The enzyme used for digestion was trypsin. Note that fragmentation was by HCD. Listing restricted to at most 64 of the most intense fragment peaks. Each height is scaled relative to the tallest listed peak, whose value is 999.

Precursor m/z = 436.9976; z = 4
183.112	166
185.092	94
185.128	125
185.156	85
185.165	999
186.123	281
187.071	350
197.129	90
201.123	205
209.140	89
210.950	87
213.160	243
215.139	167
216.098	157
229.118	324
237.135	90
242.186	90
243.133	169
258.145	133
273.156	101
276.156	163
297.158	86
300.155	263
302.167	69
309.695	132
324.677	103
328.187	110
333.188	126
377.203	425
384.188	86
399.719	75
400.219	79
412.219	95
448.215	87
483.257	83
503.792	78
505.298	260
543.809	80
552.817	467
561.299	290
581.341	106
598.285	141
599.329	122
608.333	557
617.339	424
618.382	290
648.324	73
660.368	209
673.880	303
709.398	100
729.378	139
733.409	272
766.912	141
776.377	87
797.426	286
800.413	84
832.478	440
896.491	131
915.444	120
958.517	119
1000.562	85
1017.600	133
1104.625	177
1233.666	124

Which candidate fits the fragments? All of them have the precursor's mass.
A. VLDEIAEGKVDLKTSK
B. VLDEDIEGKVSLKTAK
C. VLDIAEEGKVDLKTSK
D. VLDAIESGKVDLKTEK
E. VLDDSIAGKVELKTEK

D - VLDAIESGKVDLKTEK.

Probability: 99%
Annotation: a2 at 185.17; y11-H2O 2+ at 608.33; y10 2+ at 552.82; y7 at 832.48; y3 at 377.20; y11 2+ at 617.34; int(DA) at 187.07; int(LD) at 229.12; y12 2+ at 673.88; y5 at 618.38; int(GK) at 186.12; y6 at 733.41; int(LDA) at 300.16; y4 at 505.30; b2 at 213.16; int(LD-CO) at 201.12; y10 at 1104.63; int(IE) at 243.13; int(IE-CO) at 215.14; y2 at 276.16; y14 2+ at 766.91; y2-H2O at 258.15; y9 at 1017.60; y5 2+ at 309.70; int(AI) at 185.13; y11 at 1233.67; b3 at 328.19; int(SGK) at 273.16; y13 2+ at 709.40; int(LK) at 242.19; y9-NH3 at 1000.56; y10-H2O 2+ at 543.81; int(GKVD) at 400.22